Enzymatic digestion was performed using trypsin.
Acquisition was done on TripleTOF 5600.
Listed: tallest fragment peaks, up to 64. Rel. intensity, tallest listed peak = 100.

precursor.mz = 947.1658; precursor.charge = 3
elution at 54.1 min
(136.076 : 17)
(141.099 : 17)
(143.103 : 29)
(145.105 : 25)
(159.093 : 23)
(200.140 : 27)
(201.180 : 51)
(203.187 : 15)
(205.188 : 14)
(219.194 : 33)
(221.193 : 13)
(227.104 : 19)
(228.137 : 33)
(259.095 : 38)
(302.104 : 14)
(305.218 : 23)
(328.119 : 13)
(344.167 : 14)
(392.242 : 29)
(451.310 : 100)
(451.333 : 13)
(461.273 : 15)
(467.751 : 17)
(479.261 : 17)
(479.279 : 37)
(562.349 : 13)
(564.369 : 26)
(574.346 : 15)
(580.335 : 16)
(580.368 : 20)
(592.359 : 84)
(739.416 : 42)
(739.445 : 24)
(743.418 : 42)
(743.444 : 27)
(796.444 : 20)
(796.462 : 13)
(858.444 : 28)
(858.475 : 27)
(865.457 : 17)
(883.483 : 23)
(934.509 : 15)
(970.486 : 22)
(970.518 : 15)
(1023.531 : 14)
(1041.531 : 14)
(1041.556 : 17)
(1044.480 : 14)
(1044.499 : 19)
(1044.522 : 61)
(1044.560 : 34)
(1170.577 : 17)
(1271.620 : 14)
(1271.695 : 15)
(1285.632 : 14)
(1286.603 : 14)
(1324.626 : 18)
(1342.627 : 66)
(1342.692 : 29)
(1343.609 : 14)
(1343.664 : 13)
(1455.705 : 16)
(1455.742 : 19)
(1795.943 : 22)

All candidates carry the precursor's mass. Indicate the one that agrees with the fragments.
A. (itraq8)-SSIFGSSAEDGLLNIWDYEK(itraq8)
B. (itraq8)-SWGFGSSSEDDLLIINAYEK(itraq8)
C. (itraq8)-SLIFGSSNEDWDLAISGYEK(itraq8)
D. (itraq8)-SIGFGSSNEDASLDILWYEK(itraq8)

Choose A, (itraq8)-SSIFGSSAEDGLLNIWDYEK(itraq8). A count of matched b and y ions gives 18 for A, 4 for B, 4 for C and 5 for D.

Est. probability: 0.99
Identified fragments: {"451.31": "y1+", "580.37": "y2+", "743.42": "y3+", "858.44": "y4+", "1044.52": "y5+", "392.24": "b1+", "479.28": "b2+", "592.36": "b3+", "739.42": "b4+", "796.44": "b5+", "883.48": "b6+", "970.52": "b7+", "1041.56": "b8+", "1170.58": "b9+", "1285.63": "b10+", "1342.63": "b11+", "1455.74": "b12+", "1795.94": "b15+", "562.35": "y2-H2O+", "970.49": "y14-NH3++", "461.27": "b2-H2O+", "574.35": "b3-H2O+", "865.46": "b6-H2O+", "1023.53": "b8-H2O+", "1324.63": "b11-H2O+", "564.37": "a3+", "136.08": "immonium Y", "159.09": "immonium W"}